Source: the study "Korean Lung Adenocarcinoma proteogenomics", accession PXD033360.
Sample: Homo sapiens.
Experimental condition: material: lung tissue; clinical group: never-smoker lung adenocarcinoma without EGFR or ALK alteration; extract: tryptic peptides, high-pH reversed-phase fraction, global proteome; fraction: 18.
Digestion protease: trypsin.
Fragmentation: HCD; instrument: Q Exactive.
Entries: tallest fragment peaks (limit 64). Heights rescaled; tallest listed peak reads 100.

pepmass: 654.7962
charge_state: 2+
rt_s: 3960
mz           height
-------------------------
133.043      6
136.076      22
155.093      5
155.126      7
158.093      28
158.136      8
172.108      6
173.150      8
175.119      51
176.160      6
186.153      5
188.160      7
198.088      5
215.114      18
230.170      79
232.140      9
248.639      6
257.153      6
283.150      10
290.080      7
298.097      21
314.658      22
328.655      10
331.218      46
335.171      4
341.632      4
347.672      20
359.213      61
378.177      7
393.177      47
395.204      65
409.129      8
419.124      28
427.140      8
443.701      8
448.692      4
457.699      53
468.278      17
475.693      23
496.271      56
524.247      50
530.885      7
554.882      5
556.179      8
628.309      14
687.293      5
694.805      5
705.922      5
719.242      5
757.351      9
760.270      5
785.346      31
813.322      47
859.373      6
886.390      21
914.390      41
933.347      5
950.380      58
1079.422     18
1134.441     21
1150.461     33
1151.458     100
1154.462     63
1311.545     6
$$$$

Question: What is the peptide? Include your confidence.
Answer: (+229.16)-EHC(+57.02)EEYGR (confidence 99%)

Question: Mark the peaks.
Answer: C(cam) immonium at 133.043 | Y immonium at 136.076 | y1-NH3 at 158.093 | y1 at 175.119 | y2-NH3 at 215.114 | tag ion at 230.170 | y2 at 232.140 | internal-C(+57.02)E at 290.080 | internal-HC(+57.02) at 298.097 | a1 at 331.218 | b1 at 359.213 | y3-NH3 at 378.177 | b4++ at 393.177 | y3 at 395.204 | internal-HC(+57.02)E-H2O at 409.129 | internal-C(+57.02)EE at 419.124 | internal-HC(+57.02)E at 427.140 | b5-H2O++ at 448.692 | b5++ at 457.699 | a2 at 468.278 | y7++ at 475.693 | b2 at 496.271 | y4 at 524.247 | internal-HC(+57.02)EE at 556.179 | a3 at 628.309 | a4 at 757.351 | b4 at 785.346 | y6 at 813.322 | a5 at 886.390 | b5 at 914.390 | y7-NH3 at 933.347 | y7 at 950.380

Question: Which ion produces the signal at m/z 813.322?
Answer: You are looking at y6 at m/z 813.322, which corresponds to the last 6 residues (CEEYGR), charge 1+.